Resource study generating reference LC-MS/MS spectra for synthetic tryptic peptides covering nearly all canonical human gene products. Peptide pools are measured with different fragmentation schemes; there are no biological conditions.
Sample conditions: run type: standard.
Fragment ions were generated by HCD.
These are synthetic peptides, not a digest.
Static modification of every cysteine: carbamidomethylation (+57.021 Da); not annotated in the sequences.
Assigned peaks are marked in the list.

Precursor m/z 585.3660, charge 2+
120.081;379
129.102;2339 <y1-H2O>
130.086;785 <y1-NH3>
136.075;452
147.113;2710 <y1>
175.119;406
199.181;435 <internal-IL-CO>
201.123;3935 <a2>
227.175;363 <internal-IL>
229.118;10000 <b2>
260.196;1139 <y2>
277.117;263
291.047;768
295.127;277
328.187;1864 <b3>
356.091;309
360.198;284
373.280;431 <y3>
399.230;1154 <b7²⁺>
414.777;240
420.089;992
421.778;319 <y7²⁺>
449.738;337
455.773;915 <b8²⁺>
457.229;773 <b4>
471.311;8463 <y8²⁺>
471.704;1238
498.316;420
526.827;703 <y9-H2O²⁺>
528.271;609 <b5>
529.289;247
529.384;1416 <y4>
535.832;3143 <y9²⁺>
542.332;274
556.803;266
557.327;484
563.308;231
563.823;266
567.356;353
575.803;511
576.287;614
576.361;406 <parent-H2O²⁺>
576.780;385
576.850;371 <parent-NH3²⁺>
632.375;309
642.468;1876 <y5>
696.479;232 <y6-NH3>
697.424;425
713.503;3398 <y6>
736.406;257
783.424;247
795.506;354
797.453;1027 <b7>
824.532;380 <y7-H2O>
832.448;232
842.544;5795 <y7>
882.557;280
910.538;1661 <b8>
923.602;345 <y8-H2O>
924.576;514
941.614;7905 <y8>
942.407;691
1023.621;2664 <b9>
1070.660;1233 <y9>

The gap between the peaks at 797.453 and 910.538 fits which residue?
The gap comes to 113.085. The residue that fits is leucine or isoleucine (L/I), residue mass 113.084.

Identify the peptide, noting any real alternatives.
VEVEAIRILK
ID confidence: 0.99

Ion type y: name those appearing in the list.
y1, y2, y3, y4, y5, y6, y7, y8 and y9.

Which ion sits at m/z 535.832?
It is y9²⁺ at m/z 535.832: the last 9 residues (EVEAIRILK), charge 2+.